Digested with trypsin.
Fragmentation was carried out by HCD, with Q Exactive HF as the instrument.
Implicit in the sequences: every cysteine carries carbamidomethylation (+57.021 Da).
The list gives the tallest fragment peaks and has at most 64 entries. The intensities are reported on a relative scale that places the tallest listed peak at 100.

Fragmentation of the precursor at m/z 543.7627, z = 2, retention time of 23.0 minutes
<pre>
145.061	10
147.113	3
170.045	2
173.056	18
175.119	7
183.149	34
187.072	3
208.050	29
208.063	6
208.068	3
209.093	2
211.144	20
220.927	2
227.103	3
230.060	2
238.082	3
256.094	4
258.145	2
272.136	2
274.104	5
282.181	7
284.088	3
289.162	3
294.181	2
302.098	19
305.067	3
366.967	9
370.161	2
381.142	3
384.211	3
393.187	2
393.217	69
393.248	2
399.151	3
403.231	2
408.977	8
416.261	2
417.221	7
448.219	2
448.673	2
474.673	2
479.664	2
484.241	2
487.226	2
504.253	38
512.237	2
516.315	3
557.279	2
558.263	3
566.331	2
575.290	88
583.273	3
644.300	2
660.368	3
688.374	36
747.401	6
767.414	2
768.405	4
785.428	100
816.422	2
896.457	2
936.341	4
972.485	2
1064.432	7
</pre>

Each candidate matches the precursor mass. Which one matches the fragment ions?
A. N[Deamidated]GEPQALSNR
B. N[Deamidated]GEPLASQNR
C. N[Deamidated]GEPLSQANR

Answer: B
Tally of matched b and y ions: 8 for A, 13 for B and 10 for C.

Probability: 98%
Assigned peaks: y7 at 785.43, y5 at 575.29, y7++ at 393.22, y4 at 504.25, y6 at 688.37, internal PL-CO at 183.15, internal PL at 211.14, b3 at 302.10, b2 at 173.06, a2 at 145.06, y3 at 417.22, y1 at 175.12, internal PLA at 282.18, a3 at 274.10, y7-NH3 at 768.41, internal GE at 187.07, b4 at 399.15, b3-H2O at 284.09, y7-H2O++ at 384.21, internal EP at 227.10, b6 at 583.27, y2 at 289.16, y5-NH3 at 558.26, b4-H2O at 381.14, b5 at 512.24, a5 at 484.24, y2-NH3 at 272.14, y4-NH3 at 487.23, y8-H2O at 896.46, y7-H2O at 767.41, y5-H2O at 557.28, internal EP-H2O at 209.09